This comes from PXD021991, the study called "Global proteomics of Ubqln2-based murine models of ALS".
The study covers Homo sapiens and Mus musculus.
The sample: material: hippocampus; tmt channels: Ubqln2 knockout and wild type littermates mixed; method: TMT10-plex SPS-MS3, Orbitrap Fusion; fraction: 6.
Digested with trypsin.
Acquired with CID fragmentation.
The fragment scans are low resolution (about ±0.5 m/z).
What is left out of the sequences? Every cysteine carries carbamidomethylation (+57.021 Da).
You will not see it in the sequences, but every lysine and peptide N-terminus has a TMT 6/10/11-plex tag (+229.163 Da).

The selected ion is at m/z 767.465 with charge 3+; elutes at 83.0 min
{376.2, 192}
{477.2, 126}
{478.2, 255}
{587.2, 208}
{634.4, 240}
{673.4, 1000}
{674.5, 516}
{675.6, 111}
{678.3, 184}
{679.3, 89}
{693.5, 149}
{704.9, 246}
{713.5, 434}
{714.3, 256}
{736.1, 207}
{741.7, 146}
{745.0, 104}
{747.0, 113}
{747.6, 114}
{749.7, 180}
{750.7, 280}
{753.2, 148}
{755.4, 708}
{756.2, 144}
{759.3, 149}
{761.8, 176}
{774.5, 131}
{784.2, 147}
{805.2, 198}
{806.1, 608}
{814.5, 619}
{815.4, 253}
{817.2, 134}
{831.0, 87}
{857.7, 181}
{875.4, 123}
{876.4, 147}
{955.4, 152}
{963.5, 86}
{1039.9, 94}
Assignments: 376.2 y1; 477.2 y2; 774.5 y5; 875.4 y6; 857.7 y15(2+); 587.2 b1; 955.4 b5; 478.2 b5(2+); 634.4 b8(2+); 678.3 b9(2+); 814.5 b12(2+); 673.4 y4 or y11(2+); 713.5 b10(2+) or a3; 755.4 b11-NH3(2+) or b11-H2O(2+)
Best hit: KPGLTPSQSATTPVTK 0.99
PTMs: only the fixed ones
Formula: C94[13C]12H181N22[15N]3O30
Monoisotopic mass: 2299.3720 Da
Explained intensity: 48%
Cleavages seen: 9 of 15
Protein: CTTNBP2 N-terminal-like protein (Cttnbp2nl, Q99LJ0)
Organism: Mus musculus
Precursor neutral mass: 2299.373 Da
Residues the ladder does not order: P2-T5, P6-Q8, P13-V14